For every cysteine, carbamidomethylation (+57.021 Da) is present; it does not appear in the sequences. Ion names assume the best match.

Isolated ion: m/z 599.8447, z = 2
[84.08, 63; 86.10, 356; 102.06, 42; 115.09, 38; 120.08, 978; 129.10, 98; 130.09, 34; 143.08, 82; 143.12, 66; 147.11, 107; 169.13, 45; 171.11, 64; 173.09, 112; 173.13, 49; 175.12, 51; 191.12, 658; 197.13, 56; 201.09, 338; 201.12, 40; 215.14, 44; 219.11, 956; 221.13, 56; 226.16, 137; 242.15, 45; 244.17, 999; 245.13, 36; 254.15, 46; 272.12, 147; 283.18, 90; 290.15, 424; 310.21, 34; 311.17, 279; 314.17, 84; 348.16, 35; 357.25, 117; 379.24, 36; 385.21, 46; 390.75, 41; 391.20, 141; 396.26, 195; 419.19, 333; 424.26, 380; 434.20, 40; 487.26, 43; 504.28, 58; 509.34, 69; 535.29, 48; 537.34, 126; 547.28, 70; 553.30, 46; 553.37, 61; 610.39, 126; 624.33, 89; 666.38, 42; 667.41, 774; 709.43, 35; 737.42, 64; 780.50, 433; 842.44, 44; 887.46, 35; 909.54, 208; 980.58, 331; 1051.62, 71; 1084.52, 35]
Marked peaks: 84.08 (imm K-NH3); 86.10 (imm L/I); 102.06 (imm E); 115.09 (int(AA-CO)); 120.08 (imm F); 129.10 (y1-H2O); 130.09 (y1-NH3); 143.08 (int(AA)); 143.12 (int(IG-CO)); 147.11 (y1); 169.13 (int(PV-CO)); 171.11 (int(IG)); 173.09 (int(AE-CO)); 191.12 (a2); 197.13 (int(PV)); 201.09 (int(AE)); 219.11 (b2); 226.16 (y2-H2O); 244.17 (y2); 254.15 (int(GPV)); 272.12 (int(AAE)); 290.15 (b3); 310.21 (int(PVI)); 311.17 (int(GGPV)); 314.17 (int(AEI)); 357.25 (y3); 385.21 (int(AAEI)); 390.75 (y8++); 391.20 (a4); 419.19 (b4); 553.37 (y5); 610.39 (y6); 667.41 (y7); 780.50 (y8); 842.44 (b9); 909.54 (y9); 980.58 (y10); 1051.62 (y11)
Proposed peptides: {"FAAEIGGPVIPK": "99%"}
Matched intensity: 83%; Bond coverage: 10 of 11; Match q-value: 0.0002; Order not shown by the fragments: P8-V9

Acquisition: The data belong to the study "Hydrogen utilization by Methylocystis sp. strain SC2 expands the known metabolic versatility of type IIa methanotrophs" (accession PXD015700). Sample: Methylocystis hydrogenophila. Sample details: strain: SC2; material: cells. The sample was digested using trypsin. Run on Q Exactive.